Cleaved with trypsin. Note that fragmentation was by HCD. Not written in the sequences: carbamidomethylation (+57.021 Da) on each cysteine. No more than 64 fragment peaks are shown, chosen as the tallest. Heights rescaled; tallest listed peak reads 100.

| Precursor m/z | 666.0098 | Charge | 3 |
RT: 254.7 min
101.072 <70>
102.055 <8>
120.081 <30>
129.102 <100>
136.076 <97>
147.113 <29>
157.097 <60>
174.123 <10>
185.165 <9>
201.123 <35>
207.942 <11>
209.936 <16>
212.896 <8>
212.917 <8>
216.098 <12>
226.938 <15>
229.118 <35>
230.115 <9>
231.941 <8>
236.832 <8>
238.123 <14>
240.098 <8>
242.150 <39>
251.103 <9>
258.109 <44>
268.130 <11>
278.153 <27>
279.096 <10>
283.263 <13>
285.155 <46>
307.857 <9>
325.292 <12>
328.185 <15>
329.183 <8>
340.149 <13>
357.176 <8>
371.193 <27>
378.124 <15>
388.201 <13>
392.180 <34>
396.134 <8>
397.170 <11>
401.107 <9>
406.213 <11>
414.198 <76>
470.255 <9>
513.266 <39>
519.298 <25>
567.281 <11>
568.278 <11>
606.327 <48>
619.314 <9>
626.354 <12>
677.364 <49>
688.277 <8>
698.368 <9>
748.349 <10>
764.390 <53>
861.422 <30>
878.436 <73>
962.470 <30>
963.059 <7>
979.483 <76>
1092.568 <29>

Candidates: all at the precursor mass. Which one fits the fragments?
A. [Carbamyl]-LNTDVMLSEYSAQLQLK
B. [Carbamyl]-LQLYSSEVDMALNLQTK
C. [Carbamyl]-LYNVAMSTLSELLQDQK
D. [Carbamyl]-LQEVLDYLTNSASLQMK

Selected: D, [Carbamyl]-LQEVLDYLTNSASLQMK.

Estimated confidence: high
Identified fragments:
y1: 147.113
y2: 278.153
y3: 406.213
y4: 519.298
y5: 606.327
y6: 677.364
y7: 764.390
y8: 878.436
y9: 979.483
y10: 1092.568
b1: 157.097
b2: 285.155
b3: 414.198
b4: 513.266
b5: 626.354
y3-H2O: 388.201
y8-NH3: 861.422
y9-NH3: 962.470
y11-H2O²⁺: 619.314
b2-NH3: 268.130
b3-NH3: 397.170
a1: 129.102
internal-SL: 201.123
internal-TN: 216.098
internal-EV: 229.118
internal-QE-CO: 230.115
internal-QE-H2O: 240.098
internal-LQ: 242.150
internal-DY-CO: 251.103
internal-QE: 258.109
internal-DY: 279.096
internal-VLD: 328.185
internal-LTN: 329.183
internal-QEV: 357.176
internal-LDY: 392.180
immonium Q: 101.072
immonium E: 102.055
immonium Y: 136.076